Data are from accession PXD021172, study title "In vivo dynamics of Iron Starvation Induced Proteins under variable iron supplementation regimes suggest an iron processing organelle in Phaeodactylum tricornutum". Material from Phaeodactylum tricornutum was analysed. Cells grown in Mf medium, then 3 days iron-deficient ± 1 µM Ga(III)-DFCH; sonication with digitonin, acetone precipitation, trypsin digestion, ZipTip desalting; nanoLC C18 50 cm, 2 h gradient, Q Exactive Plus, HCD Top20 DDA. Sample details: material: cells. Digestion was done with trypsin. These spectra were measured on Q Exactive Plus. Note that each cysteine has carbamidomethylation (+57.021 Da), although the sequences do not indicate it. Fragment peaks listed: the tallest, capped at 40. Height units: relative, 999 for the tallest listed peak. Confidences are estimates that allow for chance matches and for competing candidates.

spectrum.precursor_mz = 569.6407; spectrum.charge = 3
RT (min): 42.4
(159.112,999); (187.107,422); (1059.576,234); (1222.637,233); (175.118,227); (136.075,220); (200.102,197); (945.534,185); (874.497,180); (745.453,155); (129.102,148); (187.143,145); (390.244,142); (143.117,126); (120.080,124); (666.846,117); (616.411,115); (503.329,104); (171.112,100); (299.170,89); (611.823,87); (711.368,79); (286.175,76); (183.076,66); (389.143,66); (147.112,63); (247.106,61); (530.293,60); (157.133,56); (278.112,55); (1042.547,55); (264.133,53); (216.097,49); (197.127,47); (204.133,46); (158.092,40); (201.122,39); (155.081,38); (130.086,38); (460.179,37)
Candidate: SVVAQYNAEELLSKR
Estimated confidence: 99%
Calculated monoisotopic mass: 1705.8999 Da; Mass error: +0.2 ppm; Backbone bonds with an ion: 11 of 14; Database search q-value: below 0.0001; Neutral mass: 1705.900 Da
Interpreted peaks:
136.08 Y immonium
143.12 internal VA-CO
158.09 y1-NH3
159.11 a2
171.11 internal VA
175.12 y1
187.11 b2
200.10 internal AQ
201.12 internal LS
278.11 internal YN
286.18 b3
299.17 internal VAQ
390.24 y3
503.33 y4
530.29 y9++
611.82 y10++
616.41 y5
666.85 y11-H2O++
711.37 y12++
745.45 y6
874.50 y7
945.53 y8
1042.55 y9-NH3
1059.58 y9
1222.64 y10